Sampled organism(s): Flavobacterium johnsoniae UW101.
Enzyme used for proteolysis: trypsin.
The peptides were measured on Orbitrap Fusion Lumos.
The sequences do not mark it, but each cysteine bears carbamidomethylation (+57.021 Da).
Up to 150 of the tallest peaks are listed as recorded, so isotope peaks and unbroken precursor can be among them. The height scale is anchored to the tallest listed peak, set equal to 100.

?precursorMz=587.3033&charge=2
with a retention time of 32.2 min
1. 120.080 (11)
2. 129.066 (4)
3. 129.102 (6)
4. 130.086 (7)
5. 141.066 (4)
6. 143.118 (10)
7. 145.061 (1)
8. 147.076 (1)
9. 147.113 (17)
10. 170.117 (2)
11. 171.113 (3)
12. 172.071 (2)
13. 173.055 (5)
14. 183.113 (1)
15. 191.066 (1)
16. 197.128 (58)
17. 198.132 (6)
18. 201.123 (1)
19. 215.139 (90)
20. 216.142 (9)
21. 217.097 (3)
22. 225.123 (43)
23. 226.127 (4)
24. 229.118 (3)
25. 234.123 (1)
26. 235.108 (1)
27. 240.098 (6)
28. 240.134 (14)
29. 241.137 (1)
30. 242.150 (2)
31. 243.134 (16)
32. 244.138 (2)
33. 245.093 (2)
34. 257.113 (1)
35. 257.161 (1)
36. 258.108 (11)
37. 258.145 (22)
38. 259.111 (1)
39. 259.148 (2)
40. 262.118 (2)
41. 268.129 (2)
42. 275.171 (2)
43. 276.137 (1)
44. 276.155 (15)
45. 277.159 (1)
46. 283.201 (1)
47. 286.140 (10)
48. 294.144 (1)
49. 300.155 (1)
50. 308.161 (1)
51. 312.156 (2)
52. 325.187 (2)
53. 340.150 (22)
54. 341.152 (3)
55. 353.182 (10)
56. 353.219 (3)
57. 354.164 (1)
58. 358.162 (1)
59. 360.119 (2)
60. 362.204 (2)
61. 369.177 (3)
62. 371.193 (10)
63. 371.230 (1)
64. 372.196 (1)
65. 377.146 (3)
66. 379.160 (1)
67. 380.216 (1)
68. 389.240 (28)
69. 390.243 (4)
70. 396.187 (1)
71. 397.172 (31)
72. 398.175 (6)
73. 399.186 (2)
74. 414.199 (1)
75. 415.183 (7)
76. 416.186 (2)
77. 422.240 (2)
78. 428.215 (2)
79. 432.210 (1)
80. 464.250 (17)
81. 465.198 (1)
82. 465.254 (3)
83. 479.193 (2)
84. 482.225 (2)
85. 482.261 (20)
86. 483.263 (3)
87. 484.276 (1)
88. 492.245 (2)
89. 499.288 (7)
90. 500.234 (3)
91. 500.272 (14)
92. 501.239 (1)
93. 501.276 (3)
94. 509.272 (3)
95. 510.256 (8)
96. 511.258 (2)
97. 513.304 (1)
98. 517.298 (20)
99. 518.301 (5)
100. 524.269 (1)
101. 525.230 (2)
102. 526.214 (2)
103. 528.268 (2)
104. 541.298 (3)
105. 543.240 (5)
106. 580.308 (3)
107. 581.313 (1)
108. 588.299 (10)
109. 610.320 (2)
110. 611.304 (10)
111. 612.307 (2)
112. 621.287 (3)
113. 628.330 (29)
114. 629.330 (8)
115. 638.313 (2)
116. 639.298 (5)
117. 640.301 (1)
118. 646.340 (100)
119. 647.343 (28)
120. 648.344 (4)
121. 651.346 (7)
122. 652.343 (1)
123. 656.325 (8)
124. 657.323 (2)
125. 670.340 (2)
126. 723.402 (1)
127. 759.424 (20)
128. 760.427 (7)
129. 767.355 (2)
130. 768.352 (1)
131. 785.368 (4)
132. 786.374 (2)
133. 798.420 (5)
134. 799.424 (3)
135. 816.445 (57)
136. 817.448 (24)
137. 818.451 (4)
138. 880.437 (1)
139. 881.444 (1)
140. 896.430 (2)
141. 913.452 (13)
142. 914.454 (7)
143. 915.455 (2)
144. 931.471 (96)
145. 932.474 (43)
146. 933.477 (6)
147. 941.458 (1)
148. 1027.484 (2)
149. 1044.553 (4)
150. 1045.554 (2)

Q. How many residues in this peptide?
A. 10 residues.

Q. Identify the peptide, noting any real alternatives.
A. ELDGIEQLEK
Conf.: secure, 99%

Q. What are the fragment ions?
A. 147.113: y1+ +K, 276.155: y2+ +E, 389.240: y3+ +L, 517.298: y4+ +Q, 646.340: y5+ +E, 759.424: y6+ +I, 380.216: y6++, 816.445: y7+ +G, 931.471: y8+ +D, 1044.553: y9+ +L, 243.134: b2+ +EL, 358.162: b3+ +D, 415.183: b4+ +G, 528.268: b5+ +I, 785.368: b7+ +EQ, 129.102: y1-H2O+, 130.086: y1-NH3+, 258.145: y2-H2O+, 371.230: y3-H2O+, 499.288: y4-H2O+, 500.272: y4-NH3+, 628.330: y5-H2O+, 225.123: b2-H2O+, 340.150: b3-H2O+, 397.172: b4-H2O+, 510.256: b5-H2O+, 639.298: b6-H2O+, 767.355: b7-H2O+, 880.437: b8-H2O+, 215.139: a2+, 143.118: GI-CO internal, 145.061: DG-CO internal, 171.113: GI internal, 173.055: DG internal, 201.123: LD-CO internal, 229.118: LD internal, 240.098: EQ-H2O internal, 242.150: QL internal, 258.108: EQ internal, 286.140: LDG internal, 300.155: GIE internal, 353.182: IEQ-H2O internal, 371.193: IEQ internal, 428.215: GIEQ internal, 484.276: IEQL internal, 500.234: EQLE internal, 216.142: a2+ iso1, 226.127: b2-H2O+ iso1, 244.138: b2+ iso1, 259.111: EQ internal iso1, 259.148: y2-H2O+ iso1, 277.159: y2+ iso1, 341.152: b3-H2O+ iso1, 372.196: IEQ internal iso1, 390.243: y3+ iso1, 398.175: b4-H2O+ iso1, 416.186: b4+ iso1, 501.239: EQLE internal iso1, 501.276: y4-NH3+ iso1, 511.258: b5-H2O+ iso1, 518.301: y4+ iso1, 629.330: y5-H2O+ iso1, 640.301: b6-H2O+ iso1, 647.343: y5+ iso1, 648.344: y5+ iso2, 760.427: y6+ iso1, 768.352: b7-H2O+ iso1, 786.374: b7+ iso1, 817.448: y7+ iso1, 818.451: y7+ iso2, 881.444: b8-H2O+ iso1, 932.474: y8+ iso1, 933.477: y8+ iso2, 1045.554: y9+ iso1
Probably mixed in: FNDFAASFQK [z=2] - 262.118: b2+, 275.171: y2+, 377.146: b3+, 422.240: y3+, 509.272: y4+, 580.308: y5+, 651.346: y6+, 798.420: y7+, 1027.484: y9+